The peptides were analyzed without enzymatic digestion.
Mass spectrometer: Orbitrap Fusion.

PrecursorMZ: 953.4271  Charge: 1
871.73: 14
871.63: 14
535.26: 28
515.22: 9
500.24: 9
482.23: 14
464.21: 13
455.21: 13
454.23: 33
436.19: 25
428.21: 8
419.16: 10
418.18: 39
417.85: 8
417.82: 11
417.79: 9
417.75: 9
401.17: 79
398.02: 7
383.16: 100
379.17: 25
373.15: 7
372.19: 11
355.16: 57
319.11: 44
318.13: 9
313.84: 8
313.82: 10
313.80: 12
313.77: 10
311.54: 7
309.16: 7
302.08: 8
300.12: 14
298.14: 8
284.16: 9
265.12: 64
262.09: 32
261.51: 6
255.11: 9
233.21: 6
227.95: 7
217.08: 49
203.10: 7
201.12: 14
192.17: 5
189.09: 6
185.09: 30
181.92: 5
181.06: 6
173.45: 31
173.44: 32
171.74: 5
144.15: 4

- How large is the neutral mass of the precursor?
  952.420 Da = 1 × (m/z − 1.00728).

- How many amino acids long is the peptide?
  9 residues in total.

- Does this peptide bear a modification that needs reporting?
  Yes, namely oxidation on M8.

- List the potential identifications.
  SETTVGNM(+15.99)V 99%

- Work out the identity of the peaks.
  * 189.09 = a2
* 201.12 = y2-CH4SO
* 217.08 = b2
* 265.12 = y2
* 318.13 = b3
* 319.11 = internal GNM(+15.99)
* 372.19 = y4-CH4SO
* 379.17 = y3
* 401.17 = b4-H2O
* 418.18 = y4-H2O
* 419.16 = y4-NH3
* 436.19 = y4
* 500.24 = b5-H2O
* 535.26 = y5

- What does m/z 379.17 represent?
  m/z 379.17 is y3: the last 3 residues (NMV), charge 1+.